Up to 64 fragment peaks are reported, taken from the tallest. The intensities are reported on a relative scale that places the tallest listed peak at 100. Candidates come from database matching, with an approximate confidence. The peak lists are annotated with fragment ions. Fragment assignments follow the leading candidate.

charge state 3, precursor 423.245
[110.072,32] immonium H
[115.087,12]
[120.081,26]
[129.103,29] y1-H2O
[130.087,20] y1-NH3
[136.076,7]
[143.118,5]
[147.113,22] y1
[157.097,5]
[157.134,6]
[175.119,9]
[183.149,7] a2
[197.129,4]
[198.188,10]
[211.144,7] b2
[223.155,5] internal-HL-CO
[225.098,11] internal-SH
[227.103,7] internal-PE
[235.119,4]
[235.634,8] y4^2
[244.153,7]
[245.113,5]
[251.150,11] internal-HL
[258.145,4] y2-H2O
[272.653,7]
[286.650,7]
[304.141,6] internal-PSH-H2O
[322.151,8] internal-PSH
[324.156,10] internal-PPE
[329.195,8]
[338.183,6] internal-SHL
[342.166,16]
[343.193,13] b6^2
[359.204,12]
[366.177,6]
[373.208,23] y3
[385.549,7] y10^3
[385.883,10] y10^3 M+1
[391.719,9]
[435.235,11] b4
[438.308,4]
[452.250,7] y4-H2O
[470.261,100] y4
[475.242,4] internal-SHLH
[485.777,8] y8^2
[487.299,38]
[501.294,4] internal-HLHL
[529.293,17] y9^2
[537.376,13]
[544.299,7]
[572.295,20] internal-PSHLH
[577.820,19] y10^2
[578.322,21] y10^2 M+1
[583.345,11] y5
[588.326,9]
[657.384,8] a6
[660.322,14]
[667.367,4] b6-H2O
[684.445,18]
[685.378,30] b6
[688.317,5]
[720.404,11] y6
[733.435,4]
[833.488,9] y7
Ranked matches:
- LPSHLHLPPEK, probability 0.99
Theoretical neutral mass: 1266.7085 Da | Share of listed intensity explained: 66% | Bonds covered: 9 of 10 | Source protein: Huntingtin (HTT, P42858) | Taxon: Homo sapiens

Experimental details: Organism: Homo sapiens. Protein digestion was performed with trypsin. Ions fragmented via HCD.